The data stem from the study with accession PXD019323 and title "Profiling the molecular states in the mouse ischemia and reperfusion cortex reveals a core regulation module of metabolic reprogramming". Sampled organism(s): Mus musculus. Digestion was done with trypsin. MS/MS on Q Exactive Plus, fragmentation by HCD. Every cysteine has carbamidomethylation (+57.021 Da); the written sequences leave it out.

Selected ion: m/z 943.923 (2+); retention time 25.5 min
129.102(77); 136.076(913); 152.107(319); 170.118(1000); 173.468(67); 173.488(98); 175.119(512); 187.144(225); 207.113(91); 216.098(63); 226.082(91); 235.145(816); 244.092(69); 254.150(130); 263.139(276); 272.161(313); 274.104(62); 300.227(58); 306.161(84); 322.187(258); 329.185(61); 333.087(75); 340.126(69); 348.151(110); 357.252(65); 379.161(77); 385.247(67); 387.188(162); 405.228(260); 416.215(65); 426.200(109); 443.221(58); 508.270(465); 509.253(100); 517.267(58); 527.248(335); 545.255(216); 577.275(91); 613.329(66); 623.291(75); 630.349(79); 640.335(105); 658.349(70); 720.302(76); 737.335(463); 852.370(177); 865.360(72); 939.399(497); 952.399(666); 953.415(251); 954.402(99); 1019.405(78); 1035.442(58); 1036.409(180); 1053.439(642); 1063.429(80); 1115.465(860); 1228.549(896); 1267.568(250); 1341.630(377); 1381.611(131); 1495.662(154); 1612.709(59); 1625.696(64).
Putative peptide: YVENNK[+86.0368]NSDNDWFR
Reliability: 90%
Matched intensity: 43%
Cleavages seen: 12 of 13
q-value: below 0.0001
From protein: Ubiquitin-fold modifier-conjugating enzyme 1 (Ufc1, Q9CR09)
Stretches of unproven order: Y1-V2
Identified fragments: 175.119 = y1, 322.187 = y2, 508.270 = y3, 623.291 = y4, 737.335 = y5, 852.370 = y6, 939.399 = y7, 1053.439 = y8, 1267.568 = y9, 1381.611 = y10, 1495.662 = y11, 263.139 = b2, 720.302 = y5-NH3, 1035.442 = y8-H2O, 1036.409 = y8-NH3, 235.145 = a2, 216.098 = internal EN-CO, 226.082 = internal EN-H2O, 244.092 = internal EN, 329.185 = internal NK[+86.0368], 416.215 = internal K[+86.0368]NS, 136.076 = Y immonium